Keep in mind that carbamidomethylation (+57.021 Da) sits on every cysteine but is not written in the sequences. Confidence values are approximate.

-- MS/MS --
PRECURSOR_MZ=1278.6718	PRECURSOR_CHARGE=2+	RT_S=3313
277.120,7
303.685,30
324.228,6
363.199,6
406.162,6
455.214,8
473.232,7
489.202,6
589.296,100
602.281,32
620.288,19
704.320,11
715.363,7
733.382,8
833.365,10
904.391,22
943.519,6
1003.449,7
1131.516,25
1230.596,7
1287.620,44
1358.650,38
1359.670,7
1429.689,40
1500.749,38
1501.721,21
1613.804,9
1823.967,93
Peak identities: {"y3": 363.20, "y5": 589.30, "y6": 704.32, "y7": 833.37, "y8": 904.39, "y10": 1131.52, "y11": 1230.60, "y12": 1287.62, "y13": 1358.65, "y14": 1429.69, "y14²⁺": 715.36, "y15": 1500.75, "y16": 1613.80, "y18": 1823.97, "b5": 620.29, "b6": 733.38, "b8": 943.52, "b5-H2O": 602.28, "internal FE": 277.12, "internal LPL": 324.23, "internal FEE": 406.16}
Suggested sequence: IFEETLPLLAAAGVQVAEDPETSR (firm)
Chemical formula: C113H182N28O39; Calculated monoisotopic mass: 2555.3119 Da; Intensity explained: 86%; Observed mass: 2555.329 Da; Order not shown by the fragments: I1-T5, P7-L8, Q15-V16, P20-E21, T22-R24

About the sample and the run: The sample originates from Burkholderia sp. H5.7(2011). Experimental condition: strain: SRS-46; genome: SAMN08567954; material: cells; treatment: uranyl nitrate; dose: 1000 µM uranium; time: 1 day; medium: 4 M medium with 0.04% yeast extract. The peptides result from digestion with trypsin. Instrument used: Q Exactive.